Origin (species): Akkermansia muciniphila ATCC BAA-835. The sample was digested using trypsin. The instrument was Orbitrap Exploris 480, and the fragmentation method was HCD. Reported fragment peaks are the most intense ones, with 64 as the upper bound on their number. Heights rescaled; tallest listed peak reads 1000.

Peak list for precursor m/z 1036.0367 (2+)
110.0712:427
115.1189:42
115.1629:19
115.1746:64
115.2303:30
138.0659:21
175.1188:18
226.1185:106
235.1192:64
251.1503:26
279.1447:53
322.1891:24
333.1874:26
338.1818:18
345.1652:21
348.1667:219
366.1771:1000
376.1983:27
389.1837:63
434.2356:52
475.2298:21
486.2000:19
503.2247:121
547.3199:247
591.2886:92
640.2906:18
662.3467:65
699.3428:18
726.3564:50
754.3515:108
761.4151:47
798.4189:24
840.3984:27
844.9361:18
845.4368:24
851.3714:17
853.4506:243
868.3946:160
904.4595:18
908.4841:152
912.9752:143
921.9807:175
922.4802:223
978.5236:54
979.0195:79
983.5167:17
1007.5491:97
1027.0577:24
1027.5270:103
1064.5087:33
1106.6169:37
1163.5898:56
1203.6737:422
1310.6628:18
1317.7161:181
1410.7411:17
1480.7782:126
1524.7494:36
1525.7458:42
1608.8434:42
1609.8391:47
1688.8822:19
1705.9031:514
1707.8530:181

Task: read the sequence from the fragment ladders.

Precursor at m/z 1036.0367 and 2+, hence neutral mass 2070.059 Da.

y ions: C-terminus first, starting mass water plus a proton (19.018):
y1 175.1188: +156.1010 = R
y3 333.1874: +158.0686 = maybe A + S, or G + T; order not shown
y4 434.2356: +101.0482 = T
y5 547.3199: +113.0843 = L/I
y6 662.3467: +115.0268 = D
y7 761.4151: +99.0684 = V
y8 908.4841: +147.0690 = F
y9 1007.5491: +99.0650 = V
y10 1106.6169: +99.0678 = V
y11 1203.6737: +97.0568 = P
y12 1317.7161: +114.0424 = N
y13 1480.7782: +163.0621 = Y
y14 1608.8434: +128.0652 = Q
y15 1705.9031: +97.0597 = P
Remaining mass between the last y ion and MH+: 365.16 = a gap, not read here

For the b series, read from the N-terminus and start from a proton (1.007):
b 366.1771: +365.1698 = a gap, not read here
b 591.2886: +225.1115 = maybe P + Q; order not shown
b 754.3515: +163.0629 = Y
b 868.3946: +114.0431 = N
b 1064.5087: +196.1141 = maybe P + V; order not shown
b 1163.5898: +99.0811 = V
b 1310.6628: +147.0730 = F
b 1524.7494: +214.0866 = maybe D + V; order not shown

These singly charged ions give only part of the sequence: [365.1698 Da]PQYNPVVFVDLT[158.0686 Da]R. Leu and Ile weigh the same, so both are written L.

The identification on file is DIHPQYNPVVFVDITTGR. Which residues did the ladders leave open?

365.1698: DIH, 365.170 by calculation
158.0686: TG, 158.069 by calculation
Peptide mass: 2070.053 Da (calculated).

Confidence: very strong, 99%
Matched peaks: b3 366.18 | y15 1705.90 | imm H 110.07 | y11 1203.67 | y5 547.32 | y15^2+ 853.45 | y16^2+ iso1 922.48 | b3-18 348.17 | y12 1317.72 | y16^2+ 921.98 | b7 868.39 | y8 908.48 | y16-18^2+ 912.98 | y13 1480.78 | PQYN internal 503.22 | b6 754.35 | PQ internal 226.12 | prec-17^2+ 1027.53 | y9 1007.55 | b5 591.29 | y17^2+ iso1 979.02 | y6 662.35 | HP internal 235.12 | PQY internal 389.18 | b10 1163.59 | y17^2+ 978.52 | y4 434.24 | a6 726.36 | y7 761.42 | y14 iso1 1609.84 | b13 iso1 1525.75 | y14 1608.84 | y10 1106.62 | b13 1524.75 | b9 1064.51 | a7 840.40 | y3 333.19 | IH internal 251.15 | y15-17^2+ iso1 845.44 | y1 175.12 | PQYNPV internal 699.34 | a3 338.18 | b11 1310.66 | y15-17^2+ 844.94 | b7-17 851.37